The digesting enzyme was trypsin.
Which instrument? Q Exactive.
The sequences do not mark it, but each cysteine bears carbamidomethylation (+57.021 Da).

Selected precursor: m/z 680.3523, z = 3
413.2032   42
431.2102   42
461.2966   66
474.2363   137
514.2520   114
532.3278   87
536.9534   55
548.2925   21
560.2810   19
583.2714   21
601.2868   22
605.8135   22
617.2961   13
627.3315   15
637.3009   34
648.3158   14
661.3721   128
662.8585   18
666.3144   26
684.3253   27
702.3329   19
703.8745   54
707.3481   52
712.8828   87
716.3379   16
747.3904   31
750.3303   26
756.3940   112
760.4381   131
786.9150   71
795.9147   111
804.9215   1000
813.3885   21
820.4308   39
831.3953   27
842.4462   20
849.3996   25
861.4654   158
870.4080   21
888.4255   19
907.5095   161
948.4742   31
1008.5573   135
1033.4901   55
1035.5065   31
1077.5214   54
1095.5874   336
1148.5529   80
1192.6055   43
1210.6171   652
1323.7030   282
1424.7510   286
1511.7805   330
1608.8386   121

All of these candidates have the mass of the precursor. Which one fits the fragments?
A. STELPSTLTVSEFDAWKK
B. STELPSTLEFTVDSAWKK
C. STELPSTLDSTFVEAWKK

Choice C, STELPSTLDSTFVEAWKK. b and y ions matched in the spectrum: 13 for A, 13 for B and 17 for C.

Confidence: 0.99
Matched peaks: 804.9215: y14(2+); 1210.6171: y10; 1095.5874: y9; 1511.7805: y13; 1424.7510: y12; 1323.7030: y11; 907.5095: y7; 861.4654: y15(2+); 1008.5573: y8; 760.4381: y6; 661.3721: y5; 1608.8386: y14; 514.2520: internal PSTLD; 756.3940: y13(2+); 795.9147: y14-H2O(2+); 532.3278: y4; 712.8828: y12(2+); 703.8745: y12-H2O(2+); 1192.6055: y10-H2O; 413.2032: b4-H2O; 747.3904: y13-H2O(2+); 605.8135: y10(2+); 601.2868: internal PSTLDS; 548.2925: y9(2+)